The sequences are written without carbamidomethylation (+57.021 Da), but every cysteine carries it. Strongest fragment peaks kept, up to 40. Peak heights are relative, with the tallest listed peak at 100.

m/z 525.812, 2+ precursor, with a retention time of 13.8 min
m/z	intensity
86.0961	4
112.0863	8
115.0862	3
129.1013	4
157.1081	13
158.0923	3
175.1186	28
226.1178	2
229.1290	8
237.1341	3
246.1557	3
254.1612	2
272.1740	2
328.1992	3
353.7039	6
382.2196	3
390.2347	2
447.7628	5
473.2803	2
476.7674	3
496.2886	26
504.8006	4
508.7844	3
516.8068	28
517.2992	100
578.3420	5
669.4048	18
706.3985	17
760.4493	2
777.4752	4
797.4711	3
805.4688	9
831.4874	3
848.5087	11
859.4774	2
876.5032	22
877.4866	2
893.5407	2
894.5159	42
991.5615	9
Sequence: RPQPVQVAR - 99%
Modifications: none | Share of listed intensity explained: 84% | Cleavages seen: 7 of 8 | Taxon: Toxoplasma gondii | Observed mass: 1049.609 Da
What each peak is: 175.1186 y1 +R, 246.1557 y2 +A, 473.2803 y4 +QV, 669.4048 y6 +PV, 797.4711 y7 +Q, 894.5159 y8 +P, 447.7628 y8 2+, 254.1612 b2 +RP, 382.2196 b3 +Q, 578.3420 b5 +PV, 706.3985 b6 +Q, 353.7039 b6 2+, 805.4688 b7 +V, 876.5032 b8 +A, 157.1081 y1-H2O, 158.0923 y1-NH3, 229.1290 y2-NH3, 328.1992 y3-NH3, 877.4866 y8-NH3, 237.1341 b2-NH3, 859.4774 b8-NH3, 777.4752 a7, 848.5087 a8, 516.8068 p-H2O 2+, 517.2992 p-NH3 2+, 226.1178 int. PQ, 112.0863 immonium R-NH3

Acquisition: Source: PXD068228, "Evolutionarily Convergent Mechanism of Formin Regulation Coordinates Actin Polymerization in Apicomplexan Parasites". The sample analysed here came from Toxoplasma gondii ME49. Recorded for this sample: strain: ME49; extract: in-gel tryptic digest. The digest was prepared with trypsin. The data come from Orbitrap Eclipse.